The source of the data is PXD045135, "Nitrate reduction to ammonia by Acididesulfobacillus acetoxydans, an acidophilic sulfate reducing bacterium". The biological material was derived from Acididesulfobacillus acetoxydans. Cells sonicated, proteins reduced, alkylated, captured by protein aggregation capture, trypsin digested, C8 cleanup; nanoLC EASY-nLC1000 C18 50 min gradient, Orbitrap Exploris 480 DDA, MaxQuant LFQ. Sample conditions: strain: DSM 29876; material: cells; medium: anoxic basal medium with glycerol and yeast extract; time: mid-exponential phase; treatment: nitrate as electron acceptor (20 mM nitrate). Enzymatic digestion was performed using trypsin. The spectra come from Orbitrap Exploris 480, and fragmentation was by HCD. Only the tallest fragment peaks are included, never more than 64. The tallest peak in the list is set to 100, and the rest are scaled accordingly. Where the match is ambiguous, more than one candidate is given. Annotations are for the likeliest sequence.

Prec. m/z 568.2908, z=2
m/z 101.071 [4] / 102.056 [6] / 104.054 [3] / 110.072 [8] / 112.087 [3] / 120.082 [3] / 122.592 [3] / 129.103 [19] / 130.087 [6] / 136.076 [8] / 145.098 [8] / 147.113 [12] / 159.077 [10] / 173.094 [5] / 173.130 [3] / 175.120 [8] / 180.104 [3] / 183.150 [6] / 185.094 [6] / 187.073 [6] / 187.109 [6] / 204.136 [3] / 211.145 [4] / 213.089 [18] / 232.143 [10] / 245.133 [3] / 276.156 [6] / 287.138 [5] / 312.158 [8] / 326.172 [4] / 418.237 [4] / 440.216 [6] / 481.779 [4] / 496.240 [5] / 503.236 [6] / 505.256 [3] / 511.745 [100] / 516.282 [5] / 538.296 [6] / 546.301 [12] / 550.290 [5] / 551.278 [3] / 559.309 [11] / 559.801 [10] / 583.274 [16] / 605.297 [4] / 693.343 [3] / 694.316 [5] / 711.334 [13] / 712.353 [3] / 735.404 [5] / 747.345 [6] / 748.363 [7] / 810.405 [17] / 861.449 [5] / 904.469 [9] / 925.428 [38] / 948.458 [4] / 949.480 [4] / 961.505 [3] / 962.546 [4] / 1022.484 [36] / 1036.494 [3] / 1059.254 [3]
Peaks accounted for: 147.113 [y1] | 276.156 [y2] | 496.240 [y4] | 583.274 [y5] | 711.334 [y6] | 810.405 [y7] | 925.428 [y8] | 1022.484 [y9] | 511.745 [y9^2+] | 211.145 [b2] | 326.172 [b3] | 129.103 [y1-H2O] | 130.087 [y1-NH3] | 503.236 [y9-NH3^2+] | 183.150 [a2] | 185.094 [int PD-CO] | 213.089 [int PD] | 312.158 [int PDV] | 440.216 [int PDVQ] | 101.071 [immonium Q] | 102.056 [immonium E] | 136.076 [immonium Y]
Match: IPDVQSGYEK
Est. probability: 99%
Modifications: none
Precursor error: +10.0 ppm
Share of listed intensity explained: 61%
Cleavages seen: 8 of 9
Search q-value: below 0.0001
Species: Acididesulfobacillus acetoxydans
Measured neutral mass: 1134.567 Da